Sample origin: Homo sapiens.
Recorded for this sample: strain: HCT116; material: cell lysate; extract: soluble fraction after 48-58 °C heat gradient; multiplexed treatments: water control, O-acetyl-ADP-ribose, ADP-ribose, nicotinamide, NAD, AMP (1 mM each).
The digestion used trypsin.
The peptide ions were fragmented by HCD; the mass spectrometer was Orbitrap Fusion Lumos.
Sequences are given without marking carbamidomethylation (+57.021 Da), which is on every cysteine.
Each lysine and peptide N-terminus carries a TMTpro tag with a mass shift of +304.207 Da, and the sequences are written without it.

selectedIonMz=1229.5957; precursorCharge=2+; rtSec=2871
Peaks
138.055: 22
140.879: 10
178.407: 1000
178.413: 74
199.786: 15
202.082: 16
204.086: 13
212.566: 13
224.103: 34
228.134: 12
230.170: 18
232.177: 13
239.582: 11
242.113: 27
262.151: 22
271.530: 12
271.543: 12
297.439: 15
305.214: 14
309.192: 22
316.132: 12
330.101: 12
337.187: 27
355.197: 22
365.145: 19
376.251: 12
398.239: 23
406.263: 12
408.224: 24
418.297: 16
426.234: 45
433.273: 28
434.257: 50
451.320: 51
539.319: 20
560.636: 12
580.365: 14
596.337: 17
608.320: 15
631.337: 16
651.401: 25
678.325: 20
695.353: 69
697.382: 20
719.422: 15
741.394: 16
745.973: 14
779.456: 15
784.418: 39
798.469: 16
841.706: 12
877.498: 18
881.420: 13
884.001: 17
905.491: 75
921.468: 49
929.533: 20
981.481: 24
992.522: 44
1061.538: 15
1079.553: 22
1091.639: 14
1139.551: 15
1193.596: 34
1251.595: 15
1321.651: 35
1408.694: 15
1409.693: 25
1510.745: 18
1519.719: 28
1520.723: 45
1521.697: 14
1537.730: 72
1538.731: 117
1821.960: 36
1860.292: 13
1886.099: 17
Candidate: ESSSPLSSNQSEPGSIALNSY
Conf.: secure
Mods: only the fixed ones
Chemical formula: C97[13C]7H165N25[15N]2O41
Error: -2.6 ppm
Share of listed intensity explained: 32%
Bond coverage: 10 of 20
From protein: Interferon gamma receptor 1 (IFNGR1, P15260)
Location: 377-397
Protein's organism: Homo sapiens
Cleavage: one end was not made by the enzyme
Stretches of unproven order: P5-L6, P13-Y21
Identified fragments: 921.47 (y9), 434.26 (b1), 608.32 (b3), 695.35 (b4), 905.49 (b6), 992.52 (b7), 1079.55 (b8), 1193.60 (b9), 1321.65 (b10), 1408.69 (b11), 1537.73 (b12), 365.15 (y3-H2O), 1061.54 (b8-H2O), 1519.72 (b12-H2O), 406.26 (a1), 877.50 (a6), 224.10 (PGS-H2O internal), 242.11 (PGS internal), 355.20 (PGSI internal), 426.23 (PGSIA internal), 539.32 (PGSIAL internal), 305.21 (cleaved tag), 1409.69 (b11+i), 1520.72 (b12-H2O+i), 1538.73 (b12+i)